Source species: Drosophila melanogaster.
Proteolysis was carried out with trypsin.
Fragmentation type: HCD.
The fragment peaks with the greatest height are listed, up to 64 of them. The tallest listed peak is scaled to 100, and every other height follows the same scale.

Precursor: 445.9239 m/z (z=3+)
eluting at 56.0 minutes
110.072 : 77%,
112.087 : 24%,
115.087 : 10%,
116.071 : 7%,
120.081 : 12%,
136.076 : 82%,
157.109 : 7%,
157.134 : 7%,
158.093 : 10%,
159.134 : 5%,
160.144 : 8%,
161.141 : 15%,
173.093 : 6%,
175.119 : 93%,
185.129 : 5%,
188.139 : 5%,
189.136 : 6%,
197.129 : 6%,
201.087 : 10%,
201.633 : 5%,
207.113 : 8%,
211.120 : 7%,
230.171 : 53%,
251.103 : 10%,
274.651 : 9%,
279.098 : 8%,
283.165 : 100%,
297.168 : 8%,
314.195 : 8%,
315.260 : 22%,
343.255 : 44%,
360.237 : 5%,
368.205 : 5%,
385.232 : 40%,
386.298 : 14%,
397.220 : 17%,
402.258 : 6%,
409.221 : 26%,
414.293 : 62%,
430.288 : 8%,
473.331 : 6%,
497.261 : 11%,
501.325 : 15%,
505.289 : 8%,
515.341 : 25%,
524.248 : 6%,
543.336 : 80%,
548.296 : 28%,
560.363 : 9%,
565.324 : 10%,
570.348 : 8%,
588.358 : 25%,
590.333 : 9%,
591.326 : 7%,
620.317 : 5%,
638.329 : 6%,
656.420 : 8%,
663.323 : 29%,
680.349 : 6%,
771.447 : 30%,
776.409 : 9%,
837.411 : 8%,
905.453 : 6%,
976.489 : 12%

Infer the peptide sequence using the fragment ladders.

The precursor ion at m/z 445.9239 carries charge 3+, so its neutral mass is 1334.750 Da.

y ions read from the C-terminal end; the starting point is water plus a proton (19.018):
y1 175.119: +156.101 = R
y3 402.258: +227.139 = a gap consistent with A + R, or L/I + N, or Q + V
y4 565.324: +163.066 = Y
y5 680.349: +115.025 = D
Between the last y ion and the whole peptide (MH+): 655.41 = a gap that this step does not resolve

Beginning at a proton (1.007), read the b ions from the N-terminus:
b1 343.255: +342.248 = L/I with the terminal +229.16
b2 414.293: +71.038 = A
b3 543.336: +129.043 = E
b4 656.420: +113.084 = L/I
b5 771.447: +115.027 = D

Combined: (+229.16)-LAELDY[227.139]R. These steps give only the mass of each gap. L = Leu or Ile.

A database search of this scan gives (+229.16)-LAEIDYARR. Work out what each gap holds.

227.139: AR, 227.138 by calculation
Calculated mass 1334.751 Da; observed 1334.750 Da.

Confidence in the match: 0.99
Assignments:
mz,ion
175.12,y1
402.26,y3
201.63,y3(2+)
565.32,y4
283.17,y4(2+)
680.35,y5
397.22,y6(2+)
497.26,y8(2+)
343.26,b1
414.29,b2
543.34,b3
656.42,b4
771.45,b5
157.11,y1-18
158.09,y1-17
314.20,y2-17
385.23,y3-17
548.30,y4-17
274.65,y4-17(2+)
663.32,y5-17
776.41,y6-17
905.45,y7-17
976.49,y8-17
315.26,a1
386.30,a2
515.34,a3
173.09,internal-AE-28
201.09,internal-AE
251.10,internal-DY-28
279.10,internal-DY
112.09,imm R-17
136.08,imm Y
230.17,tag ion